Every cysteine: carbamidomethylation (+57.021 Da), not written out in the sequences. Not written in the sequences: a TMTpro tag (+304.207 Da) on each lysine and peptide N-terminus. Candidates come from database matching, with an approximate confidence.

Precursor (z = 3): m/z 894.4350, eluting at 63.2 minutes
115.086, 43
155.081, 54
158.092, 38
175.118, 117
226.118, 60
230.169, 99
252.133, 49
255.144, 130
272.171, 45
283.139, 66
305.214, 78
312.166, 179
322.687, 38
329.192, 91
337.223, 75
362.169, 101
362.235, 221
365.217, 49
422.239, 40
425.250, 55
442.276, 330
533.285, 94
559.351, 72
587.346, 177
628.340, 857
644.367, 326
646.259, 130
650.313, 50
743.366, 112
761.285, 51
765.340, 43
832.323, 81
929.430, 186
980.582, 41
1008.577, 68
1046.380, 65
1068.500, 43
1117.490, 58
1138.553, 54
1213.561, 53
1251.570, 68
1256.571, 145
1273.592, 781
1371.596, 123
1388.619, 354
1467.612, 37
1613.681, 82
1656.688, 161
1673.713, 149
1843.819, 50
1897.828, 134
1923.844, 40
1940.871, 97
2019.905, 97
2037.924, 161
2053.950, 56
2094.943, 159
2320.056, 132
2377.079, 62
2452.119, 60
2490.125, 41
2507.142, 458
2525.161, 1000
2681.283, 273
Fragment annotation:
  628.340 y_6
  1273.592 y_12
  1388.619 y_13
  442.276 y_4
  644.367 b_4
  2681.283 p
  362.235 b_1
  929.430 y_9
  312.166 y_3-17
  587.346 b_3
  2037.924 y_20
  1656.688 y_16-17
  2094.943 y_21
  1673.713 y_16
  1256.571 y_12-17
  2320.056 y_23
  255.144 y_2-17
  1371.596 y_13-17
  175.118 y_1
  743.366 y_7
  1940.871 y_19
  2019.905 y_20-18
  329.192 y_3
  305.214 cleaved tag
  559.351 a_3
  1008.577 b_8
  283.139 int. PQG
  226.118 int. PQ
  2053.950 b_18
  425.250 y_4-17
  155.081 int. GP
  1843.819 y_18
  252.133 int. GPP
  365.217 int. PPGL
  272.171 y_2
  1068.500 y_10-17
  980.582 a_8
  2490.125 b_23-17
  1923.844 y_19-17
  158.092 y_1-17
Assignment: GPQGPPGLP(ox)GDDGMRGEDGEIGPR (confidence 95%)
Modifications: oxidation on P9 | Formula: C105[13C]7H178N32[15N]2O40S | Calculated monoisotopic mass: 2680.2836 Da | Mass error: -0.2 ppm | Share of listed intensity explained: 68% | Bonds covered: 15 of 23 | Protein match: Collagen alpha-1(XI) chain (Col11a1, Q61245) | Residues: 617-640 | Organism: Mus musculus

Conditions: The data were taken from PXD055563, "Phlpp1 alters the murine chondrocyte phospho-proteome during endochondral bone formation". Biological source: Mus musculus. Experimental condition: material: chondrocytes; extract: total protein (unenriched); fraction: 12. Enzyme: trypsin. The measurements were made on Orbitrap Fusion Lumos.